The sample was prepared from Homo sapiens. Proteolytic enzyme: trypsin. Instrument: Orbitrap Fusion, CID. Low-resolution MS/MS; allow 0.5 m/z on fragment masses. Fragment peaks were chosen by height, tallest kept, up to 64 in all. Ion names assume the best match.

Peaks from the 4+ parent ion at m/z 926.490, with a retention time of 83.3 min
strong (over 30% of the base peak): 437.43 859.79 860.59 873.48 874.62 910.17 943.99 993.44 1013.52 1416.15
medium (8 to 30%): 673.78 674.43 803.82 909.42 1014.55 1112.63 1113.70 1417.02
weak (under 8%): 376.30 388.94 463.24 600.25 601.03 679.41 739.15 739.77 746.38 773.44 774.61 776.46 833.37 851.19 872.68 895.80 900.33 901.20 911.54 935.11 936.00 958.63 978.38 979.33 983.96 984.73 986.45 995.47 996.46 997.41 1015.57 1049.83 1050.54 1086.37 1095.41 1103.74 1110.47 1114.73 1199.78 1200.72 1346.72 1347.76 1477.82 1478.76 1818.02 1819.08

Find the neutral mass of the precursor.
Taking the proton mass 1.00728 off the m/z and then multiplying by 4 gives 3701.931 Da.

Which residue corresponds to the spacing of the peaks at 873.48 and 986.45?
With a residue mass of 113.08, leucine or isoleucine (L/I) matches the gap of 112.97.

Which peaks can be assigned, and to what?
y1: 376.30
y2: 463.24
y4: 679.41
y5: 776.46
y6: 873.48
y6++: 437.43
y7: 986.45
y15++: 993.44
y16++: 1049.83
y17++: 1113.70
b5: 773.44
b6: 860.59
b9: 1199.78
b10: 1346.72
b10++: 673.78
b11: 1477.82
b12++: 803.82
b14: 1818.02
b14++: 909.42
b17++: 1103.74
b22++: 1416.15
y15-H2O++: 983.96
b16-H2O++: 1013.52
b5 isotope: 774.61
y6 isotope: 874.62
b9 isotope: 1200.72
b10 isotope: 1347.76
b11 isotope: 1478.76
b14 isotope: 1819.08

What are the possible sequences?
* [TMT6plex]-ITSEISPELFMQLVPQYYFSNLPPSESK[TMT6plex] [99%]

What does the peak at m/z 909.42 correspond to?
Ion b14++ is the peak at m/z 909.42: the first 14 residues (ITSEISPELFMQLV), charge 2+.

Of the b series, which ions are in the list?
b5, b6, b9, b10, b11, b12, b14, b17 and b22.

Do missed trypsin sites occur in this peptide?
Zero missed sites.